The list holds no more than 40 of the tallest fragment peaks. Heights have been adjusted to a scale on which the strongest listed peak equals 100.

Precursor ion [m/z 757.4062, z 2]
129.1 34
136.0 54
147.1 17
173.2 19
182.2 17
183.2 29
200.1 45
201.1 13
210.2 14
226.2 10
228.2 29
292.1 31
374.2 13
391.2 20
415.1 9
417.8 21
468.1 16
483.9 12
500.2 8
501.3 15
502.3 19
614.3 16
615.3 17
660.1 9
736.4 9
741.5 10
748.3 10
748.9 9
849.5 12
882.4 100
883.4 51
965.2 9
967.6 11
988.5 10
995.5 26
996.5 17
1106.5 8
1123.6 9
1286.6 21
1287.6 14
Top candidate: QVYQLPGLFSYAK
P(correct): 99%
Molecular formula: C73H108N16O19
Precursor error: +0.1 ppm
Share of listed intensity explained: 69%
Bond coverage: 6 of 12
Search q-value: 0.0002
Order not fixed by the main ion series: Q1-V2, P6-F9, S10-A12
Ion assignments: y1 +K (147.1), y4 +SYA (468.1), y8 (882.4), y9 +L (995.5), y10 +Q (1123.6), y11 +Y (1286.6), b2 +QV (228.2), b3 +Y (391.2), y1-H2O (129.1), y10-NH3 (1106.5), b2-H2O (210.2), b3-NH3 (374.2), b4-H2O (501.3), b4-NH3 (502.3), b5-H2O (614.3), a2 (200.1), y5 or b5-NH3 (615.3), prec-H2O^2 (748.3), Imm-Y (136.0), y8 M+1 (883.4), y9 M+1 (996.5), y11 M+1 (1287.6)

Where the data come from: Source organism: Xenopus laevis. Sample details: material: egg extract; extract: biotinylated H3.3 N-terminal tail peptide pull-down, streptavidin beads. enzyme=trypsin. Instrument: Orbitrap Fusion, HCD. Fragment masses are of low resolution, good to about 0.5 m/z.